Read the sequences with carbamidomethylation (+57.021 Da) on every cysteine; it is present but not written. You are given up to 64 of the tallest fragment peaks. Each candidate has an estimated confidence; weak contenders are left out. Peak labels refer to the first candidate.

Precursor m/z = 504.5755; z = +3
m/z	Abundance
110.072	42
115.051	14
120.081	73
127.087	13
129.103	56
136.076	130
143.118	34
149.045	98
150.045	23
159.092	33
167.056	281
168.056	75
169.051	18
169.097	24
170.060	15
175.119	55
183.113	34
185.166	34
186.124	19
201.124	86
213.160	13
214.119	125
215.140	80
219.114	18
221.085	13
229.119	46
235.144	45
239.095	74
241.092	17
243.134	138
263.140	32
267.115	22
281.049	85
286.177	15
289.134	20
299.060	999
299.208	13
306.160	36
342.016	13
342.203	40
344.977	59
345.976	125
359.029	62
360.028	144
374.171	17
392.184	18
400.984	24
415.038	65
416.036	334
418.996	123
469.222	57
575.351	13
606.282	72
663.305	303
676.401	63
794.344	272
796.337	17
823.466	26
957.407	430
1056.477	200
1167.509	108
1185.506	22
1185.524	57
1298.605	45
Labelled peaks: 110.07: immonium H | 115.05: b(2) | 136.08: immonium Y | 175.12: y(1) | 186.12: a(3) | 214.12: b(3) | 289.13: y(2)-NH3 | 306.16: y(2) | 342.20: internal VLE | 374.17: internal EVY-H2O | 392.18: internal EVY | 469.22: y(3) | 606.28: y(4) | 663.31: y(5) | 794.34: y(6) | 957.41: y(7) | 1056.48: y(8) | 1167.51: y(9)-H2O | 1185.52: y(9) | 1298.61: y(10)
Best candidate: GGVLEVYMGHYMR, 0.99
Precursor error: -0.9 ppm
Matched intensity: 36%
Bonds covered: 11 of 12

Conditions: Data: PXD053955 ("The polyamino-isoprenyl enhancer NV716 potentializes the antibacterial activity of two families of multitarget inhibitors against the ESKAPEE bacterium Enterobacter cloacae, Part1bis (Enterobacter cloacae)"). This sample is of Enterobacter cloacae origin. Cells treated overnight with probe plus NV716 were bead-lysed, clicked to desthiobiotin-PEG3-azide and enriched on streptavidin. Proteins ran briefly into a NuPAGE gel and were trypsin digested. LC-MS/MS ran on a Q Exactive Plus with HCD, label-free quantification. Sample conditions: strain: ATCC 23355; material: cell lysate; extract: streptavidin enrichment of click-labelled proteins. Peptides were generated by digestion with trypsin. The measurements were made on Q Exactive Plus. Fragment peaks have been charge-reduced to 1+ wherever their charge could be determined.